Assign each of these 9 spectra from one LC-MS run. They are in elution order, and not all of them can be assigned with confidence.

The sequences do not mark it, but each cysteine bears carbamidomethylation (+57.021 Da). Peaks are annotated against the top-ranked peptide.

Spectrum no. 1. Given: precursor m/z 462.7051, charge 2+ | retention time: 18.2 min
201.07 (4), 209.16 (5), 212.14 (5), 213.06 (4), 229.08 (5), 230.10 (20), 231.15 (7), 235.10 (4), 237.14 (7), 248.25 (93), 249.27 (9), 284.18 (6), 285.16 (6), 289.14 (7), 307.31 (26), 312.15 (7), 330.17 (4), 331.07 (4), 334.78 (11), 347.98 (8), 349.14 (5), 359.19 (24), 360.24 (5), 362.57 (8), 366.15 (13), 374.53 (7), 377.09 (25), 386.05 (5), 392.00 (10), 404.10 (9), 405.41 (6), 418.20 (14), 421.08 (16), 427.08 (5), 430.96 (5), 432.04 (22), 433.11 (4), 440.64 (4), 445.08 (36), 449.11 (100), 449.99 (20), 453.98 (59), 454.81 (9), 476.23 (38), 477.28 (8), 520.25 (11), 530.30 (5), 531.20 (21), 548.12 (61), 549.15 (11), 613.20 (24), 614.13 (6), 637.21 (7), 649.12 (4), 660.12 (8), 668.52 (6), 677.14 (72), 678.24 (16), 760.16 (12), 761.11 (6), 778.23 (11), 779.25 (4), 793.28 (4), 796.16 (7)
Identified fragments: none made
Leading candidate: not identified

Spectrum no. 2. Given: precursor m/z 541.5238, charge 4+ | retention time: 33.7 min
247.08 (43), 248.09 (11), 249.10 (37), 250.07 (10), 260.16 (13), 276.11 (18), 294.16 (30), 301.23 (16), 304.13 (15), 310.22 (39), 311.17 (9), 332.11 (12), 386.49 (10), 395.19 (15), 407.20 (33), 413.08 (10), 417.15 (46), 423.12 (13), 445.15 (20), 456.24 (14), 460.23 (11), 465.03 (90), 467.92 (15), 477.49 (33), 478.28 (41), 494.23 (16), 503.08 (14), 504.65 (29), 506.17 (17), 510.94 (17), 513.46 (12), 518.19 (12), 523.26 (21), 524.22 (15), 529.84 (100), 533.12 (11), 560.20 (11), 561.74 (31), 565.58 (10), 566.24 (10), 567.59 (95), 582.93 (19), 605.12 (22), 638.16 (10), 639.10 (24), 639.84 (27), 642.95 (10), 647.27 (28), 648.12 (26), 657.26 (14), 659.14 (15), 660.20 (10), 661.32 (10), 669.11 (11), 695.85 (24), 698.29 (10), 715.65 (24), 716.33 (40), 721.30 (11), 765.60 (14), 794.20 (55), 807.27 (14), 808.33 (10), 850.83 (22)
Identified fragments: none made
Leading candidate: unassigned

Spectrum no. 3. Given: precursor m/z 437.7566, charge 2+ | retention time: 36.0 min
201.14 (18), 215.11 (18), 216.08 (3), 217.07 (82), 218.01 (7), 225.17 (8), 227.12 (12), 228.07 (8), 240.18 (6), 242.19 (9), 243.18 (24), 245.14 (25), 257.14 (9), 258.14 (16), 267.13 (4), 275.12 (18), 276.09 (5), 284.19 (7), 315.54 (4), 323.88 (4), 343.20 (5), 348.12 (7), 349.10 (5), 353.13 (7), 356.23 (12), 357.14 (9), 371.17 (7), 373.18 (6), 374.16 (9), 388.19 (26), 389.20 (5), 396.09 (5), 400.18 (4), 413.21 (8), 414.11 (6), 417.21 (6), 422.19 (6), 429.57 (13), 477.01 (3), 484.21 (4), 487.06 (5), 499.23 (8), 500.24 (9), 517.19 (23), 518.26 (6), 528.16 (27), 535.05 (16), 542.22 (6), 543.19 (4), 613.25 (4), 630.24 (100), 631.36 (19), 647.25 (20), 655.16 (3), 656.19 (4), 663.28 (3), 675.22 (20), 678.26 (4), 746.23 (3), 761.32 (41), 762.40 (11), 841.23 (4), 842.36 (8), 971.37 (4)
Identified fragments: y2 (275.12) | y3 (388.19) | y4 (517.19) | y5 (630.24) | y6 (761.32) | b2 (245.14) | b4 (487.06) | y2-H2O (257.14) | y2-NH3 (258.14) | y3-NH3 (371.17) | y4-H2O (499.23) | y4-NH3 (500.24) | y5-NH3 (613.25) | b2-H2O (227.12) | a2 (217.07) | y3 isotope (389.20) | y4 isotope (518.26) | y5 isotope (631.36) | y6 isotope (762.40)
Leading candidate: LMIELQK (confidence 90%)

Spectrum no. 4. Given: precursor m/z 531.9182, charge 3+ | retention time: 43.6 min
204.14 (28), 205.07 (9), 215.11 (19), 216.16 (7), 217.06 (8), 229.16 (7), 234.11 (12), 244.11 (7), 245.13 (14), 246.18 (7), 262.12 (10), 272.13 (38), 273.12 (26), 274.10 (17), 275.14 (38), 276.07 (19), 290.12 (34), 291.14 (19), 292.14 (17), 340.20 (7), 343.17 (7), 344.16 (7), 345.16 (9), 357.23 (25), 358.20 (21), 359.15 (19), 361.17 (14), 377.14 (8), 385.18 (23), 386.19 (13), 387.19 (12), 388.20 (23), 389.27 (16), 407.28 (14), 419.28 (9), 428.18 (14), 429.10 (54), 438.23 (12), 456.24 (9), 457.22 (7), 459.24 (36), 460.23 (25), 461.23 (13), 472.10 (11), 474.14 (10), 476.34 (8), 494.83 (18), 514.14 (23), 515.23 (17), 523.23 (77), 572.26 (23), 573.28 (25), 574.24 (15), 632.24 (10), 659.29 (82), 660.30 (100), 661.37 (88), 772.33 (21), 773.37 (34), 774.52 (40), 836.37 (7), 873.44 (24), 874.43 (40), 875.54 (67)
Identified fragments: y2 (290.12) | y3 (361.17) | y4 (474.14) | y6 (632.24) | b2 (262.12) | b3 (377.14) | b4 (476.34) | y3-H2O (343.17) | y3-NH3 (344.16) | y4-H2O (456.24) | b2-H2O (244.11) | b2-NH3 (245.13) | b5-NH3 (572.26) | b9-H2O(2+) (523.23) | a2 (234.11)
Leading candidate: NFDVLDEETGLADR (confidence 90%)

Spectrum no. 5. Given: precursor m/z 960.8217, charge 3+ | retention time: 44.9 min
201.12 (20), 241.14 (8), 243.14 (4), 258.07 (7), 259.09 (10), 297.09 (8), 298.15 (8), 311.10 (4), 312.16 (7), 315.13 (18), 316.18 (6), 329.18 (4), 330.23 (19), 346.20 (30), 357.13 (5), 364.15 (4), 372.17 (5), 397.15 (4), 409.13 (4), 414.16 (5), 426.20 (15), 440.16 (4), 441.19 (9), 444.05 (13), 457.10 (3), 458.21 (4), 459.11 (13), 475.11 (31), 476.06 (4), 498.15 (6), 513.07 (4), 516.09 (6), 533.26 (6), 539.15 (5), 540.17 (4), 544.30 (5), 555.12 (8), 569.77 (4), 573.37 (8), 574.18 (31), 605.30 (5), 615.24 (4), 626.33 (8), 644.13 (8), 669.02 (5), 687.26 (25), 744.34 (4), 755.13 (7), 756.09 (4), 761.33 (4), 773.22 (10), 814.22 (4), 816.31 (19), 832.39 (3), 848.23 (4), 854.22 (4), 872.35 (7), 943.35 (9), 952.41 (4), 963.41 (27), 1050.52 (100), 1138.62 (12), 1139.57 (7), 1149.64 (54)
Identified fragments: none made
Leading candidate: none found

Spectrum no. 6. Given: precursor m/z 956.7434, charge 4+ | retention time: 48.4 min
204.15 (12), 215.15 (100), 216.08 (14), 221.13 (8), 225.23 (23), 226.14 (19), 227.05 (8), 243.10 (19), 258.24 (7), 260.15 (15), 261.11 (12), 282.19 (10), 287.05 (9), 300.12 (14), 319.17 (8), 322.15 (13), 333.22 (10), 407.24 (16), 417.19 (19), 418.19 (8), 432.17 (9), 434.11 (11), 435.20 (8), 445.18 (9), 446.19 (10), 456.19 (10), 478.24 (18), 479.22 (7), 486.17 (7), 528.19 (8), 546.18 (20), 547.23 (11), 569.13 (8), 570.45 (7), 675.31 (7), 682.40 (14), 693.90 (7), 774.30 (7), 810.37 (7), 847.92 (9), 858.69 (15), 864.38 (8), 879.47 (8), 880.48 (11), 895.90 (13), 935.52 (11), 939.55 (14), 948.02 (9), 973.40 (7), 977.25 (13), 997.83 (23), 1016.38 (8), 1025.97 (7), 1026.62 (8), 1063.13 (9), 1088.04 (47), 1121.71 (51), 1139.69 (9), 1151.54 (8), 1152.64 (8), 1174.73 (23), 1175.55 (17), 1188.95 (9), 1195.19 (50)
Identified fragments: y2 (260.15) | y3 (407.24) | y3(2+) (204.15) | y4 (478.24) | y8 (864.38) | y9 (935.52) | y11 (1151.54) | y21(2+) (1174.73) | y23(3+) (858.69) | y27(3+) (1025.97) | y29(3+) (1088.04) | y30(3+) (1121.71) | b2 (243.10) | b3 (300.12) | b3-H2O (282.19) | b4-H2O (445.18) | b5-H2O (546.18) | a2 (215.15) | y4 isotope (479.22)
Leading candidate: EIGYTGQFLIEPKPKEPTTHQYDTDAATTIAFLK (confidence 99%)

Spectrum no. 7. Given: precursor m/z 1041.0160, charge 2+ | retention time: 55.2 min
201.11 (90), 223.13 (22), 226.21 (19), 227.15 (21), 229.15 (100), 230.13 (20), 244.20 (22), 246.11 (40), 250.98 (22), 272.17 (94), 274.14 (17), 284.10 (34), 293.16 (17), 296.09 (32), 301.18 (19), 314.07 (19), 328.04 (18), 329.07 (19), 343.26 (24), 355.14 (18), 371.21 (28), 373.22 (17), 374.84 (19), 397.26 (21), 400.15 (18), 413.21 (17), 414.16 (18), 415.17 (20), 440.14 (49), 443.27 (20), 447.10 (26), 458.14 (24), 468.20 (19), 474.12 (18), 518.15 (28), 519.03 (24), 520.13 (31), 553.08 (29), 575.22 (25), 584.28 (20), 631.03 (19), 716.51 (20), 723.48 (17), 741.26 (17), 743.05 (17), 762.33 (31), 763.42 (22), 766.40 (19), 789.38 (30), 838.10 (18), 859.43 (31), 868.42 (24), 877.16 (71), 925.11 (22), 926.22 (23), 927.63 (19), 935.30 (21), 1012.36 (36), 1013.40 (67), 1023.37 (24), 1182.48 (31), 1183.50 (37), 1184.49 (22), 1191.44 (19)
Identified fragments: none made
Leading candidate: unidentified

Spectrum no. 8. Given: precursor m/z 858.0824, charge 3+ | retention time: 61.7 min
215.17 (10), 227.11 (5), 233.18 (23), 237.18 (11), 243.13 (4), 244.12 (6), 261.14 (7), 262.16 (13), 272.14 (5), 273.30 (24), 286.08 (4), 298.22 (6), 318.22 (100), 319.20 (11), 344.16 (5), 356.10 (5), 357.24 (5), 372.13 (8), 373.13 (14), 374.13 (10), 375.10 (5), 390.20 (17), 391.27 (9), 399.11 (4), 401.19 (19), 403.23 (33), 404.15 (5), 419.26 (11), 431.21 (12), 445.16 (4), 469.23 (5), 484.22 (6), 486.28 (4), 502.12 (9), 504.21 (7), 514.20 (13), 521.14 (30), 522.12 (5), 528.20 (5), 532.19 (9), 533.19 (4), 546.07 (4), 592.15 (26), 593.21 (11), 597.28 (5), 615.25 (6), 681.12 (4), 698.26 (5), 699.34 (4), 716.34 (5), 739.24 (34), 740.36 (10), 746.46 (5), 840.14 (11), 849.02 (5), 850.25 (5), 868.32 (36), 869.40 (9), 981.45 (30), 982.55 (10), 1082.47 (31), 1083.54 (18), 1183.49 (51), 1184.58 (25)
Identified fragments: none made
Leading candidate: no peptide assigned

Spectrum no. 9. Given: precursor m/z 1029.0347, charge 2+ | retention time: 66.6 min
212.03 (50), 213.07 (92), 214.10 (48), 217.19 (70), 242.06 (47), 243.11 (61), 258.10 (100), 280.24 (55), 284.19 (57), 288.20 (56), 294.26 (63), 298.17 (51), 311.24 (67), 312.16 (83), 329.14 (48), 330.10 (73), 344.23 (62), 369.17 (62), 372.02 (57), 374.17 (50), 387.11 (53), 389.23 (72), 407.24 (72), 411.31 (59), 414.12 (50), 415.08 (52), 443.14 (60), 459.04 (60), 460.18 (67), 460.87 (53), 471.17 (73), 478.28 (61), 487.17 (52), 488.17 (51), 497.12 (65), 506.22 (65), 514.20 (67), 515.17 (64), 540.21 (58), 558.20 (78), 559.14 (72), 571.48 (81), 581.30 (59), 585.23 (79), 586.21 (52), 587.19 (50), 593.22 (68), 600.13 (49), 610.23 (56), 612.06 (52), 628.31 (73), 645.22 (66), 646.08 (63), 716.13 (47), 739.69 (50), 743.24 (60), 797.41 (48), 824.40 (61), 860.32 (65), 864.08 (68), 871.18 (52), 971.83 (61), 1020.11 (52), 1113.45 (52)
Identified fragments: none made
Leading candidate: no peptide assigned

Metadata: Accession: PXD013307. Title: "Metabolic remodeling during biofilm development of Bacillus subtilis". Sample origin: Bacillus subtilis subsp. subtilis NCIB 3610 = ATCC 6051 = DSM 10. The sample: strain: NCIB 3610; material: pellicle biofilm cells; time: 28 h. Digestion protease: trypsin. Method used for fragmentation: HCD. Low-resolution MS/MS; allow 0.5 m/z on fragment masses.